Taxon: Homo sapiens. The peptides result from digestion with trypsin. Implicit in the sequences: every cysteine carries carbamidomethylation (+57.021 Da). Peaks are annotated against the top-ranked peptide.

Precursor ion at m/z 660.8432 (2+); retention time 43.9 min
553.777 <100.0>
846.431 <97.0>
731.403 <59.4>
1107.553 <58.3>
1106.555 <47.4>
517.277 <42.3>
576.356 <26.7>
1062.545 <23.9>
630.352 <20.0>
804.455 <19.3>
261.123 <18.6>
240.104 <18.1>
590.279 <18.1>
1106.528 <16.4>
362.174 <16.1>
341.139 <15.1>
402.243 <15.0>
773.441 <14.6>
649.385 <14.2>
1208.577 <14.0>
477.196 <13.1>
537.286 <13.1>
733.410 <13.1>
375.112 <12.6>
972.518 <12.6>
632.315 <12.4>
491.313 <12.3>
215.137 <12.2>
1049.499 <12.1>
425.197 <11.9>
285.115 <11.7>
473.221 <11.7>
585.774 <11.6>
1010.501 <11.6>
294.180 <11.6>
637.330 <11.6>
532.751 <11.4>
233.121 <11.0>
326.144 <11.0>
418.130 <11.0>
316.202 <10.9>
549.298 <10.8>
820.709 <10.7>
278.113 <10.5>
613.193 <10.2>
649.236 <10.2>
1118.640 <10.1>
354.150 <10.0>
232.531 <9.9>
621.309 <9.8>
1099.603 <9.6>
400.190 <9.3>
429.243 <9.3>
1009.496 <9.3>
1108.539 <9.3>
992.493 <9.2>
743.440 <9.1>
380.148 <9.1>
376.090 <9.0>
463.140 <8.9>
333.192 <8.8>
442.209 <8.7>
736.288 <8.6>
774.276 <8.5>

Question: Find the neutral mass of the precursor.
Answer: With 1.00728 as the proton mass, (m/z − 1.00728) × 2 = 1319.672 Da.

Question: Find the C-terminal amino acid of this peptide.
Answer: Arginine [R].

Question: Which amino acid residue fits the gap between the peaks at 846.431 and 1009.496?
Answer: Observed 163.065, residue mass 163.063, matched to tyrosine (Y).

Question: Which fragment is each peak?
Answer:
- y3, 402.243
- y4, 517.277
- y5, 630.352
- y6, 731.403
- y7, 846.431
- y8, 1009.496
- y9, 1106.555
- y9(2+), 553.777
- b2, 215.137
- b5, 590.279
- b3-H2O, 294.180
- YDT internal, 380.148
- PYDT internal, 477.196
- y8 iso1, 1010.501
- y9 iso1, 1107.553

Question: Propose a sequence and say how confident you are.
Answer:
1. TLPYDTLDQVR	0.99

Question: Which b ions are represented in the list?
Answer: b2 and b5.